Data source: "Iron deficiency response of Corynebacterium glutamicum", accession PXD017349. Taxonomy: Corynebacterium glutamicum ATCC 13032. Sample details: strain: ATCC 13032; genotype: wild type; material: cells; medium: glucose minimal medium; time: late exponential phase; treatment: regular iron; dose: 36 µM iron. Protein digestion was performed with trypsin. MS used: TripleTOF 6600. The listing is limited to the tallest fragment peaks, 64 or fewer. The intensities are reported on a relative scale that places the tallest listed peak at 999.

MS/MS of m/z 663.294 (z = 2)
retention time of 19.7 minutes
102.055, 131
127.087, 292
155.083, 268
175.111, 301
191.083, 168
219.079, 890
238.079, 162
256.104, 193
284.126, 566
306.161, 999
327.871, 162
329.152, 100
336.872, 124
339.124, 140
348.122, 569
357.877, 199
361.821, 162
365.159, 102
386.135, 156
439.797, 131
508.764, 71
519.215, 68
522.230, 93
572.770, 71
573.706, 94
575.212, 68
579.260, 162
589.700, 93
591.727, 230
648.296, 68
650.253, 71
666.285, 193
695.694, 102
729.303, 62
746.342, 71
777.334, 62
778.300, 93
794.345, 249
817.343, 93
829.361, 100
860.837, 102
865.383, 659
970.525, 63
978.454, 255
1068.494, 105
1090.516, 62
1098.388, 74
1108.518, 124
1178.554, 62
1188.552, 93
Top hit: M[Oxidation]AEIAQSGTDMR
Probability: 0.99
Next best: nothing close
Modifications: oxidation on M1; Calculated mass: 1324.5751 Da; Intensity explained: 56%; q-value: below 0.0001; Protein: Phage shock protein A (IM30), suppresses sigma54-dependent transcription (Cgl2949, Q8NLJ3); Protein positions: 216-227; Protein's organism: Corynebacterium glutamicum; Neutral mass: 1324.573 Da; Order not shown by the fragments: T9-D10, M11-R12
Fragment matches:
immonium E 102.055
b2-CH4SO 155.083
a2 191.083
b2 219.079
b3-CH4SO 284.126
y2 306.161
b3 348.122
y4 522.230
y5 579.260
y6 666.285
y7-NH3 777.334
y7 794.345
y8 865.383
y9 978.454
y11 1178.554